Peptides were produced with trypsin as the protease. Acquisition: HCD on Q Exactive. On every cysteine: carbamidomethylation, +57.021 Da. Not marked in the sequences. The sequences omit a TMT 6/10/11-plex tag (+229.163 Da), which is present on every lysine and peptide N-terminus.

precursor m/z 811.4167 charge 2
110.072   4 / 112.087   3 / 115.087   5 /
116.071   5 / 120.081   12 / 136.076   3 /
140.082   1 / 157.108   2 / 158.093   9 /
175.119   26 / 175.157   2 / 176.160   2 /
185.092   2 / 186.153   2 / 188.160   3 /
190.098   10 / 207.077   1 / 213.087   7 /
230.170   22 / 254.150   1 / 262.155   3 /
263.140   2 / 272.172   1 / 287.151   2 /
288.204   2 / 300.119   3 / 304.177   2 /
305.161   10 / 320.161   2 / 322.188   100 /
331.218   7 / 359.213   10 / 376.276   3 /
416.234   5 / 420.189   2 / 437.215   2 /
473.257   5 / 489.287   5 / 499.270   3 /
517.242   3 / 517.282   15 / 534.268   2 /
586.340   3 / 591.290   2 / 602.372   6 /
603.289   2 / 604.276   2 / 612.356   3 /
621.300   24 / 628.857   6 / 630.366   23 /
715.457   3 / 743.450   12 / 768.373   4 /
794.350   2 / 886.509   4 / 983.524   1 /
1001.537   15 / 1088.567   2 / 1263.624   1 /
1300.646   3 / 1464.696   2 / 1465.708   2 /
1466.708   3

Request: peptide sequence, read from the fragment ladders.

Precursor at m/z 811.4167 and 2+, hence neutral mass 1620.819 Da.

Stepping through the y ions from the C-terminus, beginning from water plus a proton (19.018):
y1 175.119: +156.101 = R
y2 322.188: +147.069 = F
y3 437.215: +115.027 = D
y4 534.268: +97.053 = P
y5 621.300: +87.032 = S
y 1263.624: +642.324 = residues left unassigned
Going from the last y ion to the whole peptide (MH+): 358.20 = E with the terminal +229.16

b series, N-terminal residue first, counted from a proton (1.007):
b1 359.213: +358.206 = E with the terminal +229.16
b2 416.234: +57.021 = G
b3 517.282: +101.048 = T
b4 630.366: +113.084 = L/I
b5 743.450: +113.084 = L/I
b6 886.509: +143.059 = E(+14.02)
b7 1001.537: +115.028 = D
b8 1088.567: +87.030 = S
b10 1300.646: +212.079 = a gap that may be D + P (this step gives no order)
Going from the last b ion to the whole peptide (MH+ minus water): 303.17 = a gap that may be F + R (this step gives no order)

Matched peptide: EGTLIE(+14.02)DSPDFR. Calculated mass: 1620.820 Da. Telling L from I takes more than these masses.

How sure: 0.90
Assigned peaks: 112.087 (imm. R-NH3); 120.081 (imm. F); 157.108 (y1-H2O); 158.093 (y1-NH3); 175.119 (y1); 185.092 (internal SP); 213.087 (internal PD); 230.170 (whole tag); 300.119 (internal DSP); 304.177 (y2-H2O); 305.161 (y2-NH3); 322.188 (y2); 331.218 (a1); 359.213 (b1); 416.234 (b2); 420.189 (y3-NH3); 437.215 (y3); 489.287 (a3); 499.270 (b3-H2O); 517.242 (y4-NH3); 517.282 (b3); 534.268 (y4); 602.372 (a4); 603.289 (y5-H2O); 604.276 (y5-NH3); 612.356 (b4-H2O); 621.300 (y5); 630.366 (b4); 715.457 (a5); 743.450 (b5); 886.509 (b6); 983.524 (b7-H2O); 1001.537 (b7); 1088.567 (b8); 1263.624 (y11); 1300.646 (b10)